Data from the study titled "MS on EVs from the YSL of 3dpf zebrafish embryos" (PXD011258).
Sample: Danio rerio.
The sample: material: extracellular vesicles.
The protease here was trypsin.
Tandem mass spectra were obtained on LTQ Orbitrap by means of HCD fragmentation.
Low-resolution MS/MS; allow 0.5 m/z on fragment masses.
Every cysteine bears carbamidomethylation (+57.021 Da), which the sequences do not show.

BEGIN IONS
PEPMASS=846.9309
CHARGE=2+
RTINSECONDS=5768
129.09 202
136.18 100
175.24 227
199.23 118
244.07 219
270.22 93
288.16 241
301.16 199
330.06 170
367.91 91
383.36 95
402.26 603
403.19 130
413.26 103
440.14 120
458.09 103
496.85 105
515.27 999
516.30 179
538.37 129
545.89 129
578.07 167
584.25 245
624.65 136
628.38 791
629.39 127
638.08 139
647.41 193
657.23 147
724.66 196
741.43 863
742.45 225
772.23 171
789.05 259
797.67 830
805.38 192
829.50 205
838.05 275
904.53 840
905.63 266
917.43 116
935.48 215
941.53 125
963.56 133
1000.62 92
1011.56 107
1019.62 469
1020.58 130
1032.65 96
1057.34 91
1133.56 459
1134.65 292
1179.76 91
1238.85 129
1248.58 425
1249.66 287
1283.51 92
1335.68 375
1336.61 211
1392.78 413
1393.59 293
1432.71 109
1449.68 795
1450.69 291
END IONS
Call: SGVGGSDNDYLILNLR - very strong
Chemical formula: C72H117N21O26
Calculated monoisotopic mass: 1691.8479 Da
Precursor error: -0.4 ppm
Explained intensity: 67%
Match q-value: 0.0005
Protein: Endosome/lysosome-associated apoptosis and autophagy regulator family member 2 isoform X1 (elapor2b, A0A8M2BBU3)
Residues: 445-460
Taxon: Danio rerio
Precursor neutral mass: 1691.847 Da
Stretches of unproven order: S1-V3, L15-R16
Peak annotations: 288.16 -> y2 +LR; 402.26 -> y3 +N; 515.27 -> y4 +L; 628.38 -> y5 +I; 741.43 -> y6 +L; 904.53 -> y7 +Y; 1019.62 -> y8 +D; 1133.56 -> y9 +N; 1248.58 -> y10 +D; 1335.68 -> y11 +S; 1392.78 -> y12 +G; 1449.68 -> y13 +G; 244.07 -> b3 +SGV; 301.16 -> b4 +G; 270.22 -> y2-H2O; 1432.71 -> y13-NH3; 657.23 -> b8-NH3; 772.23 -> b9-NH3; 330.06 -> a5; 838.05 -> p-H2O++; 403.19 -> y3 13C; 516.30 -> y4 13C; 629.39 -> y5 13C; 742.45 -> y6 13C; 905.63 -> y7 13C; 1020.58 -> y8 13C; 1134.65 -> y9 13C; 1249.66 -> y10 13C; 1336.61 -> y11 13C; 1393.59 -> y12 13C; 1450.69 -> y13 13C